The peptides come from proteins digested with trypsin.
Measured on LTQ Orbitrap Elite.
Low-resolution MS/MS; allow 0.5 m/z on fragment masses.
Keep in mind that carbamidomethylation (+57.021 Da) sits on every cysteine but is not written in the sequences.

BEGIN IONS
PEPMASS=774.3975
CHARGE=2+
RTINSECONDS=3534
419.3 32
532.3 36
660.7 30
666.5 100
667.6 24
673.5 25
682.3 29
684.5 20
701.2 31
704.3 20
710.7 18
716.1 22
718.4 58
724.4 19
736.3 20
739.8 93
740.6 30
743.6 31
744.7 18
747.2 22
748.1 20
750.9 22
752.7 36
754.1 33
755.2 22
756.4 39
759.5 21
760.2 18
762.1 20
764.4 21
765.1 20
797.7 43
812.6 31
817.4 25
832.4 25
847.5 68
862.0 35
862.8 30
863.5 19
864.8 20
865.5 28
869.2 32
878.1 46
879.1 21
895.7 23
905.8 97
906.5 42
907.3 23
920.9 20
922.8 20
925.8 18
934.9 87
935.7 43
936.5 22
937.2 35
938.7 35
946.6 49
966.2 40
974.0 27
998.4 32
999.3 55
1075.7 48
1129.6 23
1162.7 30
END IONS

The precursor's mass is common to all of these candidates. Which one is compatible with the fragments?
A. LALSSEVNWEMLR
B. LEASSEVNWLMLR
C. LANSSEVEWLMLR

Selected: C, LANSSEVEWLMLR.

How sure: high, 99%
Fragment ions: 419.3 [y3], 532.3 [y4], 684.5 [b7-NH3], 718.4 [y5], 847.5 [y6], 946.6 [y7], 1075.7 [y8], 1129.6 [b10], 1162.7 [y9]